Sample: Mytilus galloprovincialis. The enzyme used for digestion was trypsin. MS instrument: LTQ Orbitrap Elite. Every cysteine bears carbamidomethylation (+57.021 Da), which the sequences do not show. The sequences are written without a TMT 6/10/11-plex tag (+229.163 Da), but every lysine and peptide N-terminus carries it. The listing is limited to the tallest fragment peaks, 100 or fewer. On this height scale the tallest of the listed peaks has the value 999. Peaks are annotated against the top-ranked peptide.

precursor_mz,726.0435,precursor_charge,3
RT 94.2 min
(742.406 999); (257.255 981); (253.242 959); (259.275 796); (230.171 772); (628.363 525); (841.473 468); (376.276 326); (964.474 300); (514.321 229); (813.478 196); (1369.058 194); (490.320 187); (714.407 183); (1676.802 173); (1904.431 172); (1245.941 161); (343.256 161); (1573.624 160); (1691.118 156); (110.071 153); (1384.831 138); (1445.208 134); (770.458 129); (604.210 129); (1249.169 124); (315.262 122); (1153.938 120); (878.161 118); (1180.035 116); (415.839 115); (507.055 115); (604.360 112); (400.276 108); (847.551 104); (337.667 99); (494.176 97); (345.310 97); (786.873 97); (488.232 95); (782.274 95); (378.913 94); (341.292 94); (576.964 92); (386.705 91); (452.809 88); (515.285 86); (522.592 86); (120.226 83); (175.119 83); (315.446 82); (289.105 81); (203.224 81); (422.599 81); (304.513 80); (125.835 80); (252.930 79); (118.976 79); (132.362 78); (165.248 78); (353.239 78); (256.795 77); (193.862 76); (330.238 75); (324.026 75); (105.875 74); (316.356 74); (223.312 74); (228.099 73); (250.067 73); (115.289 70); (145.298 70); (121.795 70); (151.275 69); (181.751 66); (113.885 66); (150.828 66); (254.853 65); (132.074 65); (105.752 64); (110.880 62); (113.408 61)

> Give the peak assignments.
| m/z | ion |
|---|---|
| 376.276 | y1 +K |
| 490.320 | y2 +N |
| 604.360 | y3 +N |
| 964.474 | y6 +DMN |
| 343.256 | b1 +I |
| 400.276 | b2 +G |
| 514.321 | b3 +N |
| 628.363 | b4 +N |
| 742.406 | b5 +N |
| 841.473 | b6 +V |
| 315.262 | a1 |
| 714.407 | a5 |
| 813.478 | a6 |
| 230.171 | whole tag |

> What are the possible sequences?
IGNNNVGTNVDMNNNK [firm, 99%]

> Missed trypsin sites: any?
None were missed.

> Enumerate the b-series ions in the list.
b1, b2, b3, b4, b5 and b6.